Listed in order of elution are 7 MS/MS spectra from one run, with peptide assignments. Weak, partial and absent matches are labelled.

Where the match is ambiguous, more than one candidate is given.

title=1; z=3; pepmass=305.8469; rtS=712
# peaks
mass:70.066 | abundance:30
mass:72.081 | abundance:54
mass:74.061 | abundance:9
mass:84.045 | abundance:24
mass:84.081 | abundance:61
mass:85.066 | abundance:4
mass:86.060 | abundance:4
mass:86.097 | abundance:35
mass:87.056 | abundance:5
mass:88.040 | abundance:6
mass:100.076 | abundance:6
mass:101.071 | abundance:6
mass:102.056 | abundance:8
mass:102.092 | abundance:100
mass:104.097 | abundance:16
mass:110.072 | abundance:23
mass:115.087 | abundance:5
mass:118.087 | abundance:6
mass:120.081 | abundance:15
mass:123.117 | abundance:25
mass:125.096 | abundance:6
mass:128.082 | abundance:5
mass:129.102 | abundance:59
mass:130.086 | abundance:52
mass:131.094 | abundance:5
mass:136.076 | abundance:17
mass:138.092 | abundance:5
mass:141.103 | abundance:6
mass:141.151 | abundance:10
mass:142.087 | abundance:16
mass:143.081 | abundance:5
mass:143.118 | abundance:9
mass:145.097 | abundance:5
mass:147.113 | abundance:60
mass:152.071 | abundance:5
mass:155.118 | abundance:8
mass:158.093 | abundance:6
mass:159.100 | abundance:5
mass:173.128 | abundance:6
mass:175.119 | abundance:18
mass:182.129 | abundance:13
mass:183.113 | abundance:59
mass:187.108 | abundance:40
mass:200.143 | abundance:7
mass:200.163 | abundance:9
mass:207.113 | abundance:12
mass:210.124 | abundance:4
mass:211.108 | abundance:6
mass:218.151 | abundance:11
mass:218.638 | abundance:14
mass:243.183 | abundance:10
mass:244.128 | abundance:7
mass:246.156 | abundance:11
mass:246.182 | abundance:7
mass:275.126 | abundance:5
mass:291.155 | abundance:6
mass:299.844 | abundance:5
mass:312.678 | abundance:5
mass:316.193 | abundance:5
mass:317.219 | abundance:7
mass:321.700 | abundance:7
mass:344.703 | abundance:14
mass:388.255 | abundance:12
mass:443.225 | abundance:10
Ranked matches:
  QVGGK[+58.0055]AAVK (0.60)
  AAEKQAAVK (0.10)
Another sequence also explains some of the peaks.
Precursor neutral mass: 914.519 Da
Marked peaks for the first candidate:
Imm-K-NH3	84.081
y1+	147.113
y1-H2O+	129.102
Imm-V	72.081
y1-NH3+	130.086
Imm-Q-NH3	84.045
y7++	344.703
y4+	388.255
y1++	74.061
a2+	200.143
y3+	317.219
y2+	246.182
b2-NH3+	211.108
b6-H2O++	291.155
a1+	101.071
y6++	316.193
precursor-H2O+++	299.844
b2-H2O+	210.124

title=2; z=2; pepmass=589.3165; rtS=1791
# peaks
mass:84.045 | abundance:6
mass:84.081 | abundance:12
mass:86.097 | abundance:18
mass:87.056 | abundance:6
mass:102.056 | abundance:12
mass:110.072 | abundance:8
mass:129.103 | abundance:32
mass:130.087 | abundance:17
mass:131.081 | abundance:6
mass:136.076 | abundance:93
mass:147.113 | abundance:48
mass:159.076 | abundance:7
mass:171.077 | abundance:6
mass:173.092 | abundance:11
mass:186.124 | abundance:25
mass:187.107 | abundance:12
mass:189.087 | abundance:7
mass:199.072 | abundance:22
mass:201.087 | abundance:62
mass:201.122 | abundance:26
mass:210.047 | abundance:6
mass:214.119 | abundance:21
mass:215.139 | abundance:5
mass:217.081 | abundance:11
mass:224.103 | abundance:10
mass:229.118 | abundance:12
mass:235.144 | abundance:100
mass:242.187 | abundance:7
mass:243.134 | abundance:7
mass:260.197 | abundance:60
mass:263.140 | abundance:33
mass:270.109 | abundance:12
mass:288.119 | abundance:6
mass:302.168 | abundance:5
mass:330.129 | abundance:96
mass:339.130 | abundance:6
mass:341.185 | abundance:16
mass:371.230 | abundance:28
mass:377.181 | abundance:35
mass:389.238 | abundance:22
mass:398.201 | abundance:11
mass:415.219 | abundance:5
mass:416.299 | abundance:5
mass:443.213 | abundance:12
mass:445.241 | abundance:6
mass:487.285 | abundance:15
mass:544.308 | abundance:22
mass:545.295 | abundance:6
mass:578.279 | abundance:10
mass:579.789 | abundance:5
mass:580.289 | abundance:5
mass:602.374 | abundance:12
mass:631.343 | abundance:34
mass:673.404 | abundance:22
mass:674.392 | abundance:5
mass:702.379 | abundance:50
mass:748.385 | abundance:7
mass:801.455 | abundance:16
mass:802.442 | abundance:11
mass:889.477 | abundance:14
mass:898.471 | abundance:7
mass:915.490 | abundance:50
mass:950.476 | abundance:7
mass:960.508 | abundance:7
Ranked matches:
  YVNVASGPGK[+58.0055]K (0.70)
Precursor neutral mass: 1176.618 Da
Marked peaks:
a2+	235.144
Imm-Y	136.076
y7+	702.379
y9+	915.490
y1+	147.113
b3+	377.181
y6+	631.343
b2+	263.140
y1-H2O+	129.103
int VN-CO	186.124
y5+	544.308
int VN	214.119
y1-NH3+	130.087
int PGK[+58.0055]	341.185
y4+	487.285
Imm-K-NH3	84.081
int GPGK[+58.0055]	398.201
int AS	159.076
y9-NH3+	898.471
int AS-CO	131.081
Imm-N	87.056

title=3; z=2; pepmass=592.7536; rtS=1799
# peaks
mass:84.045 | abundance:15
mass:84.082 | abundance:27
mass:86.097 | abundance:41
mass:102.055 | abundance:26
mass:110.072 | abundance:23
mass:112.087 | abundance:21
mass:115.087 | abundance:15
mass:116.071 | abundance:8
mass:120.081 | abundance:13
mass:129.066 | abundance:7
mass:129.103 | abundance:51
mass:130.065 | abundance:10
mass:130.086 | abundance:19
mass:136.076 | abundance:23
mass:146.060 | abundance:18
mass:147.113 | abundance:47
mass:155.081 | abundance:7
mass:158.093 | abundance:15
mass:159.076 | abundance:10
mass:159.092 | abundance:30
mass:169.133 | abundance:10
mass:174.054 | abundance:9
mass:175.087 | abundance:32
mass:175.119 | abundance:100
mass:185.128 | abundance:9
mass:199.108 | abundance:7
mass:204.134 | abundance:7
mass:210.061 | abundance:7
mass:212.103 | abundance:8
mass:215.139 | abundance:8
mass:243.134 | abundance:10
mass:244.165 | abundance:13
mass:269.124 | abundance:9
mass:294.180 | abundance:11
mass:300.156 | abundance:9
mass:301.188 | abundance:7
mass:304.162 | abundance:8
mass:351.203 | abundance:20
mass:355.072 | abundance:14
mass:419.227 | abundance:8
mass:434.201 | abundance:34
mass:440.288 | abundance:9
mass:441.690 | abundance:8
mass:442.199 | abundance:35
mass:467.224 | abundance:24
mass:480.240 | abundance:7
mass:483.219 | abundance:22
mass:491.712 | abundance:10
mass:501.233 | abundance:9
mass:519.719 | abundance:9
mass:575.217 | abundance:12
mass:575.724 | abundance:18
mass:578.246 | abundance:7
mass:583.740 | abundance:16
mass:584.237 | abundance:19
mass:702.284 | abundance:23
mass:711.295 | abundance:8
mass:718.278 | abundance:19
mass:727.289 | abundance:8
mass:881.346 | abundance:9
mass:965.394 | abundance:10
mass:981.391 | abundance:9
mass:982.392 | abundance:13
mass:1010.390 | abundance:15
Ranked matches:
  W[+15.9949]DREDYER (0.90)
Mods: oxidation on W1 | Calculated mass: 1183.4894 Da | Intensity explained: 41% | Precursor neutral mass: 1183.493 Da | Residues whose order the peaks leave open: E4-D5
Marked peaks:
y1+	175.119
y6++	434.201
a1+	175.087
Imm-W	159.092
Imm-E	102.055
y3+	467.224
Imm-Y	136.076
Imm-R-NH3	112.087
precursor-NH3++	584.237
b5+	718.278
precursor-H2O++	583.740
b7+	1010.390
y1-NH3+	158.093
Imm-E-H2O	84.045
a7+	982.392
y7-NH3+	965.394
y7++	491.712
b6+	881.346
y2+	304.162
y5+	711.295

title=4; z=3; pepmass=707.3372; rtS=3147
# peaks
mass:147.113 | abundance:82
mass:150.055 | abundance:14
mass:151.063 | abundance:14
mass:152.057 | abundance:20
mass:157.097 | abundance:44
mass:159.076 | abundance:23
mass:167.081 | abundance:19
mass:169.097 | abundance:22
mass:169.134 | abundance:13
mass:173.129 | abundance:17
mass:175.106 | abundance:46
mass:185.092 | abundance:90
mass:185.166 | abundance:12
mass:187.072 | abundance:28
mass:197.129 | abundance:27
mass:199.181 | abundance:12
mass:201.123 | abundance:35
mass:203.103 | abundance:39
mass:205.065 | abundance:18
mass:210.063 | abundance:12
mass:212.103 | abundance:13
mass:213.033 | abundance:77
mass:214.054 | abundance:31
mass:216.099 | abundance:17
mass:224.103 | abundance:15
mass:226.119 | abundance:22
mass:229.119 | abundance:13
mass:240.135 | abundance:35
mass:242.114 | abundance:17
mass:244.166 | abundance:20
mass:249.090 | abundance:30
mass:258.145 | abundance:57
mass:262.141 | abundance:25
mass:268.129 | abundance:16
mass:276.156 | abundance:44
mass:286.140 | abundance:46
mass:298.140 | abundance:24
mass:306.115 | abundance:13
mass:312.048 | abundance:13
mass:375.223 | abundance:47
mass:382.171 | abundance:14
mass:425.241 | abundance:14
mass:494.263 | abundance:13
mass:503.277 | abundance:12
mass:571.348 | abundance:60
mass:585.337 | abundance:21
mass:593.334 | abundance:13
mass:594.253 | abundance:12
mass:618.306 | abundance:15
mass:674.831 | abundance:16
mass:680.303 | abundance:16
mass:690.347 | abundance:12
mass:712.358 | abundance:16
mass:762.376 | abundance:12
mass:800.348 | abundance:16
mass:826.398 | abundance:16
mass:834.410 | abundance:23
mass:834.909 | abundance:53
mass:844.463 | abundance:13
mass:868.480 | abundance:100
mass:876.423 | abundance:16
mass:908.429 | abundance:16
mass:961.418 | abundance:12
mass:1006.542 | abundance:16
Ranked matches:
  TTTM[+15.9949]GSTTANMHPAEPVVEK at M+2 (0.85)
  TTTMGSTTANM[+15.9949]HPAEPVVEK at M+2 (0.05)
Localization is not certain.
Mods: oxidation on M4 | Calculated mass: 2116.9769 Da | Intensity explained: 46% | Precursor neutral mass: 2118.990 Da (M+2 peak) | Residues whose order the peaks leave open: T3-M4, G5-S6, T7-M11, P13-E15, P16-V17
Marked peaks for the first candidate:
y8+	868.480
b2-H2O+	185.092
y1+	147.113
y5+	571.348
y2-H2O+	258.145
y16++ isotope	834.909
y3+	375.223
b3-H2O+	286.140
a2+	175.106
y2+	276.156
b2+	203.103
int PAE	298.140
y16++	834.410
int EPVV	425.241
int PAEPVV	593.334
y9-H2O++	494.263
y14++	762.376
y9++	503.277

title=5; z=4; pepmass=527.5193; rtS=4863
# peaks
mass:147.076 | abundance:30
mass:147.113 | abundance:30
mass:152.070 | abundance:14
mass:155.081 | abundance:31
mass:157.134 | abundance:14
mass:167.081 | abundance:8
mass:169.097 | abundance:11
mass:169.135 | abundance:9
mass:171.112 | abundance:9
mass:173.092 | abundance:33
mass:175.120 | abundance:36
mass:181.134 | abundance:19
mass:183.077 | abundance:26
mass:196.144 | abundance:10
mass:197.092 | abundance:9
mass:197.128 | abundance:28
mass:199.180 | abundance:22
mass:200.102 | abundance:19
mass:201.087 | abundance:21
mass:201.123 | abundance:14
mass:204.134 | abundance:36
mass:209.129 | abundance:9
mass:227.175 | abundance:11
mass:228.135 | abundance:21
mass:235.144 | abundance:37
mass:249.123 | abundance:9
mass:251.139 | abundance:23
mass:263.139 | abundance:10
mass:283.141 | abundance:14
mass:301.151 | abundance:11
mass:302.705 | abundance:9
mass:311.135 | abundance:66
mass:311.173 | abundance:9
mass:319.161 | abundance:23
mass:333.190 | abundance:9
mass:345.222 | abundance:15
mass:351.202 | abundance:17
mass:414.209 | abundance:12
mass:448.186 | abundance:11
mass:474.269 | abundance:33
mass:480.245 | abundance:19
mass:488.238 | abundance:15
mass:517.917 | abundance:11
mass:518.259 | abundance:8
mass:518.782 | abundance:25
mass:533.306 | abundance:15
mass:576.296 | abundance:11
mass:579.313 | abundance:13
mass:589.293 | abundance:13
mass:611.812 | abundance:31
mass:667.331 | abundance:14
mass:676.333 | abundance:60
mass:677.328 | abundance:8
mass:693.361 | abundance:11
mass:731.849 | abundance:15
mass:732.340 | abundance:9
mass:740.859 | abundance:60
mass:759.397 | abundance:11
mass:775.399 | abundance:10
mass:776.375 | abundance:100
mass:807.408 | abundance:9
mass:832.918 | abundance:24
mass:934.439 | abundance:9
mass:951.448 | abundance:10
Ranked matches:
  EAQLLAEEADRKYDEVAR at M+1 (0.99)
Mods: none | Calculated mass: 2105.0389 Da | Intensity explained: 53% | Precursor neutral mass: 2106.048 Da (M+1 peak) | Residues whose order the peaks leave open: E1-A2, Q3-L4, R11-Y13, V16-A17
Marked peaks:
y13++	776.375
b3-H2O+	311.135
y12++	740.859
y11++	676.333
y1+	175.120
y4+	474.269
a2+	173.092
y10++	611.812
b2-H2O+	183.077
y8++	518.782
y14++	832.918
int LL-CO	199.180
b2+	201.087
int AQ	200.102
y12-H2O++	731.849
y3+	345.222
y11-H2O++	667.331
y5+	589.293
b13++	759.397
int LL	227.175
y9++	576.296
a3+	301.151
y13+++	517.917
int VA	171.112
y12-NH3++	732.340

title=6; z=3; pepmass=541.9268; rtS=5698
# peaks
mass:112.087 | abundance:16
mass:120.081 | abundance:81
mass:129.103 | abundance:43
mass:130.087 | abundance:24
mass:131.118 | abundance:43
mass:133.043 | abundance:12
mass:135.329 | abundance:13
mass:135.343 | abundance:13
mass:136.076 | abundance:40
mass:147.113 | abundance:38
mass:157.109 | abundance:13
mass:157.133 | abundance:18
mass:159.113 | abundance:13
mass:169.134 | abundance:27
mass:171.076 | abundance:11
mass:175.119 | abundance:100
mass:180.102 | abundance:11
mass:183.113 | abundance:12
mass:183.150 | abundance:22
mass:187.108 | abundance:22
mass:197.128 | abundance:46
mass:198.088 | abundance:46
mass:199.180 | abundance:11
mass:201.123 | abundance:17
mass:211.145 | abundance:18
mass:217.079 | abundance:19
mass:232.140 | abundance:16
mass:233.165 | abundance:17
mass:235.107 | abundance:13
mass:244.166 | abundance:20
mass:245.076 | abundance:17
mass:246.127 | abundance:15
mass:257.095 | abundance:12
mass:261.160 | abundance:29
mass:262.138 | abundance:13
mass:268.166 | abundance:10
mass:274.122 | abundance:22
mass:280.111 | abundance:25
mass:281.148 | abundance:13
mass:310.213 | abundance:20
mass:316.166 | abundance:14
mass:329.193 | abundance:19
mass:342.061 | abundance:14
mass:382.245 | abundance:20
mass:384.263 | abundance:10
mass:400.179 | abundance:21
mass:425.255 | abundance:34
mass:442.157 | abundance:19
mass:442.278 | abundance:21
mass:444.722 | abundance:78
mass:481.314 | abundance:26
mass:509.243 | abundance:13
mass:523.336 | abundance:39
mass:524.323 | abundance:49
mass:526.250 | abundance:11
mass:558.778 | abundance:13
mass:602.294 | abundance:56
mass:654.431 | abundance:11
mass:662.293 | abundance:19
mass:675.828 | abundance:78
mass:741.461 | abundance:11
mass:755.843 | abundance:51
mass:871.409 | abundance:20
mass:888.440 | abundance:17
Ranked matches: no confident match
Precursor neutral mass: 1622.759 Da

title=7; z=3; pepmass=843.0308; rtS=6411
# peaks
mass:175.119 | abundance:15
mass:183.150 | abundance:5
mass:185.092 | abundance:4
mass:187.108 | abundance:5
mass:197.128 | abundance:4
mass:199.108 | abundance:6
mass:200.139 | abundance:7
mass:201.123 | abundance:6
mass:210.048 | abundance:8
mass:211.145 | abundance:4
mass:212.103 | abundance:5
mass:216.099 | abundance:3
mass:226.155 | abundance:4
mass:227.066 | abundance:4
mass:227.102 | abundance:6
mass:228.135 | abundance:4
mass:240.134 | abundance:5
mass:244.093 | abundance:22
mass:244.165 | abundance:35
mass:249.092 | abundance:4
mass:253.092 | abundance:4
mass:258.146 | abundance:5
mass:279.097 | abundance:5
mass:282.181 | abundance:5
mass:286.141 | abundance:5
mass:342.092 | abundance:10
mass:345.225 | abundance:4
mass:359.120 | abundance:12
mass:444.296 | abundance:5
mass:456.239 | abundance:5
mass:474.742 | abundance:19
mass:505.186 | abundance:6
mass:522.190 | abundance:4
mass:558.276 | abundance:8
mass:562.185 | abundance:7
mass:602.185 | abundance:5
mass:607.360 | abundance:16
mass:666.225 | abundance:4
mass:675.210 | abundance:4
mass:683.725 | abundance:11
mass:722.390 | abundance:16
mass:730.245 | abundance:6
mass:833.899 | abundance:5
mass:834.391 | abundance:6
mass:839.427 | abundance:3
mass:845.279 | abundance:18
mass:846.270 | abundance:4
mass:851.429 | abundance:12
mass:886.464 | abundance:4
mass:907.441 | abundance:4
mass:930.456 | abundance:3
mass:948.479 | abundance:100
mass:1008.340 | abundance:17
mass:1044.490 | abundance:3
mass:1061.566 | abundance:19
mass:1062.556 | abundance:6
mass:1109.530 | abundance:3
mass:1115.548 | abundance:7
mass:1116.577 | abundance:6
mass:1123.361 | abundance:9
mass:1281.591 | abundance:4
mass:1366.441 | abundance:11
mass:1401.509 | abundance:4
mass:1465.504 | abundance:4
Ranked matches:
  M[+15.9949]SHDDQDYDQDVIPEDYVVAR at M+1 (0.85)
  MSH[+15.9949]DDQDYDQDVIPEDYVVAR at M+1 (0.15)
Localization is not certain.
Mods: oxidation on M1 | Calculated mass: 2525.0653 Da | Intensity explained: 66% | Precursor neutral mass: 2526.071 Da (M+1 peak) | Residues whose order the peaks leave open: M1-D5, Q10-D11, V19-A20
Marked peaks for the first candidate:
y8+	948.479
int DQ	244.093
y8++	474.742
y9+	1061.566
b7+	845.279
b8+	1008.340
y5+	607.360
y6+	722.390
y1+	175.119
y7+	851.429
int DDQ	359.120
b11++	683.725
b11+	1366.441
b9+	1123.361
b9++	562.185
y7-NH3+	834.391
int PE	227.102
int PE-CO	199.108
b6+	730.245
b5+	602.185
int DY	279.097
y4+	444.296
int IP-CO	183.150
b11-NH3++	675.210
b12+	1465.504
int IP	211.145
int HD	253.092
y3+	345.225
y8-H2O+	930.456
int DQ-CO	216.099

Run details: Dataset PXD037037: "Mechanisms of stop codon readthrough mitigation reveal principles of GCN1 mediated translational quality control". The study's record names Caenorhabditis elegans and Homo sapiens. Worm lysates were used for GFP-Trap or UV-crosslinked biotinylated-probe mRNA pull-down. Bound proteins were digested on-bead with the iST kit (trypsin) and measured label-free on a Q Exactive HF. Digest: trypsin. Fragmentation by HCD; spectra measured on Q Exactive HF.